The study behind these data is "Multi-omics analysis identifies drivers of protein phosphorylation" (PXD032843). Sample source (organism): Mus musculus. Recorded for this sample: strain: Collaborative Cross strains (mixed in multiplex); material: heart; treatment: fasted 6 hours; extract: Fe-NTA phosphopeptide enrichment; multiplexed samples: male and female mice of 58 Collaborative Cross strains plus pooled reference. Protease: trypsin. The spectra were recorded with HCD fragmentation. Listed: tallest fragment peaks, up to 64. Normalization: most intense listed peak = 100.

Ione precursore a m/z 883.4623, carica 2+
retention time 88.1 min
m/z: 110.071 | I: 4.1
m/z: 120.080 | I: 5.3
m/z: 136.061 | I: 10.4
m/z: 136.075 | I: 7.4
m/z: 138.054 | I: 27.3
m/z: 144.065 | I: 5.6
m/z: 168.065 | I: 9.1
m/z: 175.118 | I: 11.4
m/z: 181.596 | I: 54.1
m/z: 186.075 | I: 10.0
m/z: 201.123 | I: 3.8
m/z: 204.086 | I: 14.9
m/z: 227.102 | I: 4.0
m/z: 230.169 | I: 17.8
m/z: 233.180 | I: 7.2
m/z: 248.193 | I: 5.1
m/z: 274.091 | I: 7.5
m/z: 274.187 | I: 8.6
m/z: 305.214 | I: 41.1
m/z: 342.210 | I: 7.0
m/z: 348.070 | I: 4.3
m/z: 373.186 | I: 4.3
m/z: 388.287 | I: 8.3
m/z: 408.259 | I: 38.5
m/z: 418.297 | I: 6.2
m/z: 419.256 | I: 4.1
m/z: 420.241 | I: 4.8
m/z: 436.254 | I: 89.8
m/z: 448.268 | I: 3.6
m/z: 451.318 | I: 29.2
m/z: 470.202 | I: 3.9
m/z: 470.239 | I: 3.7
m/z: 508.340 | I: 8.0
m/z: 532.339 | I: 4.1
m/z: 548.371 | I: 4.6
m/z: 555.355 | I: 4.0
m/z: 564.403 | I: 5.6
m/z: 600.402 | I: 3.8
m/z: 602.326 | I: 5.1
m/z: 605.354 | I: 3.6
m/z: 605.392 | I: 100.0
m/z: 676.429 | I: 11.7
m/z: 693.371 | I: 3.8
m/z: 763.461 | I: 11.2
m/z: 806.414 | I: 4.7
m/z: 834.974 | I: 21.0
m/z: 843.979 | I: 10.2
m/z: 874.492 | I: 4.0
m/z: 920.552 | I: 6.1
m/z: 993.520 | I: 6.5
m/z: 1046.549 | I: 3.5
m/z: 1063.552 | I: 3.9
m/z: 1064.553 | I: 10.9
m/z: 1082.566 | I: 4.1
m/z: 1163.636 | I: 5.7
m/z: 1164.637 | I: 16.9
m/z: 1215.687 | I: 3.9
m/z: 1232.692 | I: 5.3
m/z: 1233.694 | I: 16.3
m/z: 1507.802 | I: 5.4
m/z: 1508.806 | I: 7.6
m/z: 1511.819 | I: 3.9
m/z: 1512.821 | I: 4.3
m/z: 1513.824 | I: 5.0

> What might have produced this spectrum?
[TMTpro]-MPS[Phospho]FGVSAPGK[TMTpro] [99%]

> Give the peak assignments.
Imm-F	120.080
tag ion	305.214
a1	408.259
b1	436.254
y1	451.318
y2	508.340
b3-H3PO4	602.326
y3	605.392
y4	676.429
y5	763.461
b5-H3PO4	806.414
b8-H3PO4	1063.552
y10-H3PO4	1232.692

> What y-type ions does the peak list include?
y1, y2, y3, y4 and y5.

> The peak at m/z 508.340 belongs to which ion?
What appears at m/z 508.340 is y2, namely the last 2 residues (GK), charge 1+.

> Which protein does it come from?
AHNAK nucleoprotein 2 (Ahnak2, A0A7N9VR94), residues 501 to 511.

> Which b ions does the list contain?
b1.